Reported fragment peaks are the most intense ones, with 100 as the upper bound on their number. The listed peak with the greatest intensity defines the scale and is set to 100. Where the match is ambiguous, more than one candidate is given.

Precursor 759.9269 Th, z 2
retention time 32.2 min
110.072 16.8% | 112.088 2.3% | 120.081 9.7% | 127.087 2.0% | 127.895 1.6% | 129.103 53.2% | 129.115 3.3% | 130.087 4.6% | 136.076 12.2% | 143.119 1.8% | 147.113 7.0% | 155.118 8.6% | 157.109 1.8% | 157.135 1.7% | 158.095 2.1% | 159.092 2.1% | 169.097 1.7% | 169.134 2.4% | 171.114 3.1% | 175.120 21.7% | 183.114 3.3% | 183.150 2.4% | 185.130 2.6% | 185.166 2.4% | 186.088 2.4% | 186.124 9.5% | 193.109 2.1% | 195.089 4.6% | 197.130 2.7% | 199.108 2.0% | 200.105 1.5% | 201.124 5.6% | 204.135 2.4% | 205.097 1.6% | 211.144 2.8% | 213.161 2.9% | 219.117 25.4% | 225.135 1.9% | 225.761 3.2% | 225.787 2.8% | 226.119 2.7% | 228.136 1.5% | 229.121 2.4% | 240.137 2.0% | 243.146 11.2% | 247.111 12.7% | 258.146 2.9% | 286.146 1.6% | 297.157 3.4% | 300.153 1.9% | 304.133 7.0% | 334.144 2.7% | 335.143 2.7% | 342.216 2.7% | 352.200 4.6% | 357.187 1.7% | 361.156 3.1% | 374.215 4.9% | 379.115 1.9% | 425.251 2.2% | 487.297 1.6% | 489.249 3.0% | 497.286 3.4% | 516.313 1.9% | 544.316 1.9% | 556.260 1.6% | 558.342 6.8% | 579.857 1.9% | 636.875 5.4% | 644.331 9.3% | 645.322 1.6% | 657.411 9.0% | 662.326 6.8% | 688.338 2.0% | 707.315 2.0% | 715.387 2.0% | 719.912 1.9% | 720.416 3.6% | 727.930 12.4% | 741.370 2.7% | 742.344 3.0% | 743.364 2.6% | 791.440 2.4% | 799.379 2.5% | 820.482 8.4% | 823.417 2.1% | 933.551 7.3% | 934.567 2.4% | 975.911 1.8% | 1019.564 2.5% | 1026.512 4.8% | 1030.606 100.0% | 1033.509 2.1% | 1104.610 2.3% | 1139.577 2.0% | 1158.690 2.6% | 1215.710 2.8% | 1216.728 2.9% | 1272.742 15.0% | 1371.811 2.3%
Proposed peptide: M[+15.9949]VGGKPLYVALAQR (99%)
Modified residues: oxidation on M1
Chemical formula: C68H115N19O18S
Calculated monoisotopic mass: 1517.8388 Da
Precursor error: +0.3 ppm
Explained intensity: 56%
Neutral mass: 1517.839 Da
Marked peaks: imm. R-NH3 = 112.088; imm. R = 129.115; imm. Y = 136.076; internal VA-CO = 143.119; y1-H2O = 157.109; internal AL-CO = 157.135; y1-NH3 = 158.095; internal VA = 171.114; y1 = 175.120; b2-CH4SO = 183.114; internal PL-CO = 183.150; internal AL = 185.130; internal GK = 186.124; internal AQ = 200.105; internal PL = 211.144; a2 = 219.117; b3-CH4SO = 240.137; internal GGK = 243.146; b2 = 247.111; y2-NH3 = 286.146; b4-CH4SO = 297.157; b3 = 304.133; internal VGGK = 342.216; y3-NH3 = 357.187; b4 = 361.156; y3 = 374.215; b5-CH4SO = 425.251; y4 = 487.297; b5 = 489.249; internal PLYVA = 544.316; y5 = 558.342; y10²⁺ = 579.857; y12²⁺ = 636.875; y6 = 657.411; p-CH4SO²⁺ = 727.930; y8 = 933.551; y9 = 1030.606; y10 = 1158.690; y11 = 1215.710; y12 = 1272.742; y13 = 1371.811

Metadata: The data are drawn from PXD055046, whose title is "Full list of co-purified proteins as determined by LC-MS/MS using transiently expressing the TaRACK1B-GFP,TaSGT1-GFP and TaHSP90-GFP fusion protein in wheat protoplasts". Source organism: Triticum aestivum. The sample: material: protoplasts; genotype: transient expression of TaSGT1-GFP; treatment: bait TaSGT1-GFP; time: 16 h after transfection; extract: immunoprecipitation eluate. The protease here was trypsin. Acquired with HCD fragmentation.